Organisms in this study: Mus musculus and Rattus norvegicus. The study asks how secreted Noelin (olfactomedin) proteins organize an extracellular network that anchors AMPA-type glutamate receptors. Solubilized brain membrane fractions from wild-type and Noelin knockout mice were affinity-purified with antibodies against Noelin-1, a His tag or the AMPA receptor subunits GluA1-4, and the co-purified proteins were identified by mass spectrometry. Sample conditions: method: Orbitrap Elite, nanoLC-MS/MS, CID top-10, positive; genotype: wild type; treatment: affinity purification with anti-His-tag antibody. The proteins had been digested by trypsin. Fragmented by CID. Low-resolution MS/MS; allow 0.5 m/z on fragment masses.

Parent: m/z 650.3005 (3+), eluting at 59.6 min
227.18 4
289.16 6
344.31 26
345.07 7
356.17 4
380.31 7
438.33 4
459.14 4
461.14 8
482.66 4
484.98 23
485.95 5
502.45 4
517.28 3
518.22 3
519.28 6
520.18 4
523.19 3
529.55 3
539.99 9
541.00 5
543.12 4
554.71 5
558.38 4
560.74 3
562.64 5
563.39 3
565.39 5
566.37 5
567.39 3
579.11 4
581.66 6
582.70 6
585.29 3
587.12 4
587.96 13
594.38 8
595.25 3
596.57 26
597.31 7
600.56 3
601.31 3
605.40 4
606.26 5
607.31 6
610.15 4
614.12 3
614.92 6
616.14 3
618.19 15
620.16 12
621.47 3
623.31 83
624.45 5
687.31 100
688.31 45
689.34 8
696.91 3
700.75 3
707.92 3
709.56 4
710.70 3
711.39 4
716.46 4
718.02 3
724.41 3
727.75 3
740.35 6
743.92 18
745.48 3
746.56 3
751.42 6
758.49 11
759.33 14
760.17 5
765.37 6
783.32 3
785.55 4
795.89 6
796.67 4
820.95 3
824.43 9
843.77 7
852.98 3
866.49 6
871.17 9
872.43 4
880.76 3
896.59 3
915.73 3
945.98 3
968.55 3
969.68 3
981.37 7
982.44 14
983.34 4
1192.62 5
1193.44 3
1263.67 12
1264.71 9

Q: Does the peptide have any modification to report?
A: No, none.

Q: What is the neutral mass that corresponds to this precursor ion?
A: Result 1947.880 Da; calc: (m/z − 1.00728) × 3.

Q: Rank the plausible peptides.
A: {"RFGSWMTDPLAPEGDNR": "99%"}

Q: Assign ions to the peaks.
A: y2 at 289.16, y4 at 461.14, y6 at 687.31, y7 at 758.49, y8 at 871.17, y9 at 968.55, y9²⁺ at 484.98, b6 at 765.37, b7 at 866.49, b8 at 981.37, b9²⁺ at 539.99, b10²⁺ at 596.57, y6²⁺ or b3-NH3 at 344.31, y6 13C at 688.31